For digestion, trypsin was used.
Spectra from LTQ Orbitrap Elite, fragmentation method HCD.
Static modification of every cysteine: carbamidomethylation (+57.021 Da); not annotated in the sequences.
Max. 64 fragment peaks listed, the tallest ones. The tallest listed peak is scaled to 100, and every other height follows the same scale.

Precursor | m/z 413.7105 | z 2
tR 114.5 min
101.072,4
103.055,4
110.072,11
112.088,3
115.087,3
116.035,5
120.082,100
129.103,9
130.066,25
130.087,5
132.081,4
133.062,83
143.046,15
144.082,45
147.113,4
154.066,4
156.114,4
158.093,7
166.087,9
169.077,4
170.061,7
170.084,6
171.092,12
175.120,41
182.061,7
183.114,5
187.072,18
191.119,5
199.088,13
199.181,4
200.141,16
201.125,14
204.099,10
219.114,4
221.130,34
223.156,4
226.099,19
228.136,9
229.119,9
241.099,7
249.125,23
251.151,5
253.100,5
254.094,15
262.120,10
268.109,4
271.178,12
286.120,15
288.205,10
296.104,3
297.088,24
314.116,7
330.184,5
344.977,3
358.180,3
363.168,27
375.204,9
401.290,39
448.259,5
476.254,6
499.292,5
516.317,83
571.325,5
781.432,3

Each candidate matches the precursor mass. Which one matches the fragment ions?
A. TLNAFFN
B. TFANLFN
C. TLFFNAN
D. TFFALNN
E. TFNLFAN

Pick E, TFNLFAN. Match counts for b and y ions: 1 for A, 2 for B, 2 for C, 2 for D and 5 for E.

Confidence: fairly high
Matched peaks: 133.06 is y1, 204.10 is y2, 249.13 is b2, 363.17 is b3, 476.25 is b4, 116.04 is y1-NH3, 187.07 is y2-NH3, 221.13 is a2, 448.26 is a4, 375.20 is int FNL, 120.08 is Imm-F